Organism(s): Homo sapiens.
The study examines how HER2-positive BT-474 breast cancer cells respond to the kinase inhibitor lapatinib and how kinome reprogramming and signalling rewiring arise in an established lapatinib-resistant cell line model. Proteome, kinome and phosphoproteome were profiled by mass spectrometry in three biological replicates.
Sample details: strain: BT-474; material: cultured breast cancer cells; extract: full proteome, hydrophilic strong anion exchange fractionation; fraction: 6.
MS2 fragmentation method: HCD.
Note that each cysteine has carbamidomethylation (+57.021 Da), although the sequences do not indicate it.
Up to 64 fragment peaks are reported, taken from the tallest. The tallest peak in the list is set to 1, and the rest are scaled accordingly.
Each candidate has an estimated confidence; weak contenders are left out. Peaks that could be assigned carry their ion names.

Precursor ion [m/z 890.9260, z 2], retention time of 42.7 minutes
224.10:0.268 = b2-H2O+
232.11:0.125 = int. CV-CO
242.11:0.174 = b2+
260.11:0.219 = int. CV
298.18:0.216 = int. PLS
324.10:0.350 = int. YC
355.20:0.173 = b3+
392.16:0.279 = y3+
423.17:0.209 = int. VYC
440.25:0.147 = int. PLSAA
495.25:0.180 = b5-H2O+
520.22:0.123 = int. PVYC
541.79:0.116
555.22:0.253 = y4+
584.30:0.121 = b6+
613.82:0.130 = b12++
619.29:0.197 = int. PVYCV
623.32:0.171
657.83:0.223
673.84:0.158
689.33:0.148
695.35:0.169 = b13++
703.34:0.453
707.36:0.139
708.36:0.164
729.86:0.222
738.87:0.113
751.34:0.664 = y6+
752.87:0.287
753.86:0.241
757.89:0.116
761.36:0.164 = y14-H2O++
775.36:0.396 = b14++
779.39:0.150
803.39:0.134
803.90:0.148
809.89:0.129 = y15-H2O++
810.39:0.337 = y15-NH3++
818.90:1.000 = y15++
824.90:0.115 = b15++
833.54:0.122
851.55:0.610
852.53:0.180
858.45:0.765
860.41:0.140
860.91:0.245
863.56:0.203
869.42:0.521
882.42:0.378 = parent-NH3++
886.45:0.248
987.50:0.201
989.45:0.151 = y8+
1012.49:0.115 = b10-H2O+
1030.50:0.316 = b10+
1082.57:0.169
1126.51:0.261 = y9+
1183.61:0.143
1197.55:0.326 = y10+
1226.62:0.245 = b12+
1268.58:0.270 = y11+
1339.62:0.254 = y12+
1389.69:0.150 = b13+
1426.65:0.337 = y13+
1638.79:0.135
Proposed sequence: [Carbamyl]-TPLSAAAHTHPVYCVN
ID confidence: very strong
Modified residues: carbamylation on the N-terminus | Chemical formula: C77H117N23O24S | Calculated monoisotopic mass: 1779.8363 Da | Precursor error: +0.7 ppm